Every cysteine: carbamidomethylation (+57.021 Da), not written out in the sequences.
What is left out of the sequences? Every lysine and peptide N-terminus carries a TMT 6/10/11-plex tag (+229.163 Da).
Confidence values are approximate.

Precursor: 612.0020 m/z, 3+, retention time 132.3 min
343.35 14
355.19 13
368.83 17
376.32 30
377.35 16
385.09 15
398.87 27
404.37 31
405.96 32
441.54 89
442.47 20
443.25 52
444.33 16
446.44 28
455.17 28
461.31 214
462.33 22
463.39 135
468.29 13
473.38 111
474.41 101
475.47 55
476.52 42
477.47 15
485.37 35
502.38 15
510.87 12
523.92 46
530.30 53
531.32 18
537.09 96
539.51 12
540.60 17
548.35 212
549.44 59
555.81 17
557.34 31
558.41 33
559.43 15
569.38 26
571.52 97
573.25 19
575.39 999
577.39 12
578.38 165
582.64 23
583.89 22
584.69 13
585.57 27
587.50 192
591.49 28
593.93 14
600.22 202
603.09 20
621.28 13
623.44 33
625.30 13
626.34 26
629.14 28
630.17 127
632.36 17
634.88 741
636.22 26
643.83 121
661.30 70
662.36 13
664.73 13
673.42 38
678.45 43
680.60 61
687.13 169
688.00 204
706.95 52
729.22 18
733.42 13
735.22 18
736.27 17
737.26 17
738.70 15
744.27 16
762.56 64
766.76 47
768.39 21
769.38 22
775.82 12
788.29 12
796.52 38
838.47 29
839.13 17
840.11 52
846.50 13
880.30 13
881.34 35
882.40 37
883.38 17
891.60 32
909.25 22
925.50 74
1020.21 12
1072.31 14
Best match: LLDPQEFTLSGTQR
Reliability: 99%
Molecular formula: C78[13C]4H133N20[15N]O26 | Theoretical neutral mass: 1832.9835 Da | Precursor mass error: +0.4 ppm | Share of listed intensity explained: 40% | Cleavages seen: 8 of 13 | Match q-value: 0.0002 | Residues the ladder does not order: L1-D3, P4-Q5, T12-R14
Peaks accounted for: 634.88 -> b9-H2O^2, 461.31 -> y4, 548.35 -> y5, 587.50 -> b8^2, 578.38 -> b8-H2O^2, 463.39 -> b6^2, 643.83 -> b9^2, 571.52 -> b3, 537.09 -> b7^2, 925.50 -> b6, 661.30 -> y6, 762.56 -> y7, 549.44 -> y5 iso1, 530.30 -> y5-H2O, 443.25 -> y4-H2O, 796.52 -> b5, 404.37 -> y3, 462.33 -> y4 iso1, 531.32 -> y5-H2O iso1, 444.33 -> y4-H2O iso1, 662.36 -> y6 iso1

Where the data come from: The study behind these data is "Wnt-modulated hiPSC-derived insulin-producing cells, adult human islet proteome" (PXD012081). Species sampled: Homo sapiens. Experimental condition: run type: fraction series; material: hiPSC-derived pancreatic endocrine cells and adult pancreatic islets (mixed in TMT pool); extract: basic pH reversed-phase peptide fraction. Digest: trypsin. Mass spectrometer Orbitrap Fusion, fragmentation CID. Fragment tolerance: 0.5 m/z.